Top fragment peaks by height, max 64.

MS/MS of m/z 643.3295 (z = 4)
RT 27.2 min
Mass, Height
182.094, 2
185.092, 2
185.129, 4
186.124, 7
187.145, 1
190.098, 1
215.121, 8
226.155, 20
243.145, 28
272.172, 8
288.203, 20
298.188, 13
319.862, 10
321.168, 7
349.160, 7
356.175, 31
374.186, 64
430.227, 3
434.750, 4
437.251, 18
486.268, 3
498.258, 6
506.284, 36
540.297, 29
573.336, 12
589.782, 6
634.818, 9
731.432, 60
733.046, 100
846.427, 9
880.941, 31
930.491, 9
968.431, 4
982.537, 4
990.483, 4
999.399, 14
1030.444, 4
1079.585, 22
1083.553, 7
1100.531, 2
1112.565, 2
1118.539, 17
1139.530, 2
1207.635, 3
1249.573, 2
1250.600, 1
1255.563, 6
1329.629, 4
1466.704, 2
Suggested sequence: GGKMPGGPKPGGGPGMGAPGGHPKPPHR
P(correct): 0.90
Formula: C111H176N38O29S2; Mass error: -0.7 ppm; Share of listed intensity explained: 70%; Bond coverage: 10 of 27; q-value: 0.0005; From protein: Splicing factor, proline- and glutamine-rich (Sfpq, Q8VIJ6); Position in protein: 201-228; Organism: Mus musculus; Residues whose order the peaks leave open: G1-K3, P5-K9, P10-G13, P14-M16, G17-A18, P23-K24, P25-R28
Ion assignments: 506.284 -> y_4 | 731.432 -> y_6 | 434.750 -> y_7^2+ | 982.537 -> y_9 | 1079.585 -> y_10 | 540.297 -> y_10^2+ | 1207.635 -> y_12 | 498.258 -> y_15^3+ | 880.941 -> y_19^2+ | 733.046 -> y_24^3+ | 243.145 -> b_3 | 374.186 -> b_4 | 356.175 -> b_4-H2O | 186.124 -> GK internal | 226.155 -> PK internal | 349.160 -> PGGH internal | 437.251 -> PGGPK internal

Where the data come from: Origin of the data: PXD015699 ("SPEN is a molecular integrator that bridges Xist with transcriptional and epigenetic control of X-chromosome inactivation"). Organism of origin: Mus musculus. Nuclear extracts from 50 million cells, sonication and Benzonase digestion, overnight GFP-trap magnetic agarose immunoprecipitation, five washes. Experimental condition: material: nuclear extract; extract: GFP-trap immunoprecipitate. Enzyme: trypsin. Instrument used: Q Exactive HF-X. Fragmentation used: HCD.